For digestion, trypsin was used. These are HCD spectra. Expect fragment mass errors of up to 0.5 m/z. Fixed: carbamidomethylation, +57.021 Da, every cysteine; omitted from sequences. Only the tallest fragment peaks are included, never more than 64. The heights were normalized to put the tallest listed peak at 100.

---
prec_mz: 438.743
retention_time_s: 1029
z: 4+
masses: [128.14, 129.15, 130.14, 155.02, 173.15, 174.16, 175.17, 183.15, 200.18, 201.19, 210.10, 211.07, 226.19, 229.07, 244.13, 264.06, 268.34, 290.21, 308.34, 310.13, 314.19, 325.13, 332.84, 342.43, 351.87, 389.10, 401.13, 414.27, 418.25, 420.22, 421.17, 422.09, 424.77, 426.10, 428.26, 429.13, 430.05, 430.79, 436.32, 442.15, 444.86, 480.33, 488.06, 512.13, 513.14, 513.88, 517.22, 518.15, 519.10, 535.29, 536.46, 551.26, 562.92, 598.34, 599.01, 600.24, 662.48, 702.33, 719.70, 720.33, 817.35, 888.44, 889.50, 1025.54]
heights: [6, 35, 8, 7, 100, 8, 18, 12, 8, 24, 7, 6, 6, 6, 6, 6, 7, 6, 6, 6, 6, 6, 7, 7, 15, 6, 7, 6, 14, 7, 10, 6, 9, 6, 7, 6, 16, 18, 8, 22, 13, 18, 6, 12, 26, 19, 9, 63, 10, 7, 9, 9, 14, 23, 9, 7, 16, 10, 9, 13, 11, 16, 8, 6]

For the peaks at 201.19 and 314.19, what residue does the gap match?
Taking the difference yields 113.00, in agreement with leucine or isoleucine (L/I), residue mass 113.08.

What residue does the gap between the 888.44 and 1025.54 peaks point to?
For a gap of 137.10, the match is histidine (H), with residue mass 137.06.

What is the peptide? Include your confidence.
TVLDKAVHADGQVKDR
How sure: secure

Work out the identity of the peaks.
  173.15 a2
  518.15 y14^3
  513.14 y9^2
  201.19 b2
  598.34 y11^2
  442.15 y12^3
  480.33 y13^3
  175.17 y1
  662.48 y12^2
  888.44 y8
  351.87 y6^2
  562.92 y10^2
  418.25 y3
  720.33 y13^2
  444.86 y8^2
  183.15 b2-H2O
  817.35 y7
  702.33 y6
  551.26 y15^3
  517.22 y4
  889.50 y8 iso1
  290.21 y2
  1025.54 y9
  314.19 b3

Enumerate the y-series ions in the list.
y1, y2, y3, y4, y6, y7, y8, y9, y10, y11, y12, y13, y14 and y15.

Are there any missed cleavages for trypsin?
2: after K5 and K14.

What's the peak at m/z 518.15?
The peak at m/z 518.15 belongs to y14^3, i.e. the last 14 residues (LDKAVHADGQVKDR), charge 3+.